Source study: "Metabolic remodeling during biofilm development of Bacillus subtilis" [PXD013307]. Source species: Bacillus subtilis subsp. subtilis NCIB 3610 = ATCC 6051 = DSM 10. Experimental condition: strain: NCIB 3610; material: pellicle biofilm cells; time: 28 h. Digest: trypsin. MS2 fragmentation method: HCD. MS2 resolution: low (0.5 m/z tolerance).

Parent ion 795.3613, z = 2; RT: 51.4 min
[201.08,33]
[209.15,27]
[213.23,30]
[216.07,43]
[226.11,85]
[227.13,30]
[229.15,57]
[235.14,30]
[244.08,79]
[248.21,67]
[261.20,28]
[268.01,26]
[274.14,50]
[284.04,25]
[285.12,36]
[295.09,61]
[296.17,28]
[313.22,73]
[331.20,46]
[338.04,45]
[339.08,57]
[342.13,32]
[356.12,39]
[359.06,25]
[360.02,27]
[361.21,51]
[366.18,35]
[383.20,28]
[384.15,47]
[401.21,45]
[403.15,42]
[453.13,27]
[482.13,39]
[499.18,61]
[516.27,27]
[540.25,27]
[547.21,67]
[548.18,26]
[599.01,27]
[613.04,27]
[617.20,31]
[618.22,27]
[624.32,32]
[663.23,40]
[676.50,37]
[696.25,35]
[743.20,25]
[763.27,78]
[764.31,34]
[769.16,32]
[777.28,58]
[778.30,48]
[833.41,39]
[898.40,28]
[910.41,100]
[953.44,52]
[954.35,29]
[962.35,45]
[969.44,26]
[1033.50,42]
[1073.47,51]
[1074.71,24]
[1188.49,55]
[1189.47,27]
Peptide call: ENSADYFSEWLTK, probability 0.99
Mods: none | Error: +2.2 ppm | Matched intensity: 29% | Backbone bonds with an ion: 9 of 12 | From protein: Methyl-accepting chemotaxis protein McpA (mcpA, P39214) | Taxon: Bacillus subtilis
Labelled peaks: y7 at 910.41 | b2 at 244.08 | y6 at 763.27 | y2 at 248.21 | y4 at 547.21 | y9 at 1188.49 | y8 at 1073.47 | y3 at 361.21 | b4-H2O at 384.15 | b3 at 331.20 | a2 at 216.07 | y6 M+1 at 764.31 | y9 M+1 at 1189.47 | y4 M+1 at 548.18